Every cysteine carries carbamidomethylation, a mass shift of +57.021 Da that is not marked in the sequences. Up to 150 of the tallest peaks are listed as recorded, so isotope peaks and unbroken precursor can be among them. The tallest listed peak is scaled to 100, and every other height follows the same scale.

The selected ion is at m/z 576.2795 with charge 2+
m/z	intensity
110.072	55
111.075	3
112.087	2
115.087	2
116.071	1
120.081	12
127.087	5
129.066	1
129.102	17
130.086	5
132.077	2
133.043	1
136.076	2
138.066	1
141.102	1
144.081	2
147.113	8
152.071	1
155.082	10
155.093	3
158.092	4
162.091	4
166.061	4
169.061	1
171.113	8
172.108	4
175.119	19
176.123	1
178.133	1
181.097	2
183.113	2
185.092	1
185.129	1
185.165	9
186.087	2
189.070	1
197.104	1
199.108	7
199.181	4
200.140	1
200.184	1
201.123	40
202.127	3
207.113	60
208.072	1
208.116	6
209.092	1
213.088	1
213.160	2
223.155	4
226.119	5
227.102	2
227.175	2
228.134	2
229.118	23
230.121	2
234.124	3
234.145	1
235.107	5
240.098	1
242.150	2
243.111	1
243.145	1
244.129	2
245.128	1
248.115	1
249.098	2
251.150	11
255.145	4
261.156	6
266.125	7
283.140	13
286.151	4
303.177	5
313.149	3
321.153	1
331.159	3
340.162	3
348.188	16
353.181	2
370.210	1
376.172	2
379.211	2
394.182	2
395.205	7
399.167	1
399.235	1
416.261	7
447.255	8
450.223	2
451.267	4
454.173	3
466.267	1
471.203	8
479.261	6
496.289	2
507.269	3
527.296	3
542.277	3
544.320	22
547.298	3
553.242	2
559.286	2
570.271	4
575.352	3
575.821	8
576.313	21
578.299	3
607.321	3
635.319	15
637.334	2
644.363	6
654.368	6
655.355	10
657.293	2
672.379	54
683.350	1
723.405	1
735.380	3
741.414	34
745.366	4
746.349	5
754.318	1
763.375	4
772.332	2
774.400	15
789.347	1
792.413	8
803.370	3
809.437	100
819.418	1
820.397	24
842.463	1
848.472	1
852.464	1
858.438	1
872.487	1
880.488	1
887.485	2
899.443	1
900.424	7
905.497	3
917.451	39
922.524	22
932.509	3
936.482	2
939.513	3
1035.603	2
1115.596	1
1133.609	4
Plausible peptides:
1) SFPGQGMVSNK, probability 0.99
Chemical formula: C49H78N14O16S; Calculated monoisotopic mass: 1150.5441 Da; Matched intensity: 29%; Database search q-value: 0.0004; Order not shown by the fragments: S1-F2
Matched peaks:
  120.081 immonium F
  129.102 y1-H2O
  130.086 y1-NH3
  147.113 y1
  207.113 a2
  208.116 a2 iso1
  235.107 b2
  243.111 int GQG
  243.145 y2-H2O
  244.129 y2-NH3
  261.156 y2
  283.140 int PGQ
  331.159 y3-NH3
  340.162 int PGQG
  348.188 y3
  447.255 y4
  450.223 y9-H2O++
  471.203 int PGQGM
  570.271 int PGQGMV
  578.299 y5
  635.319 y6
  745.366 y7-H2O
  746.349 y7-NH3
  763.375 y7
  803.370 y8-NH3
  820.397 y8
  899.443 y9-H2O
  900.424 y9-NH3
  917.451 y9

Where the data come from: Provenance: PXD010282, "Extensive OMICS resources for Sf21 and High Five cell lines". Organisms in this study: Spodoptera frugiperda and Trichoplusia ni. Cleavage enzyme: trypsin. Multiply charged fragments may be listed at their singly charged m/z, since the data were charge-deconvoluted.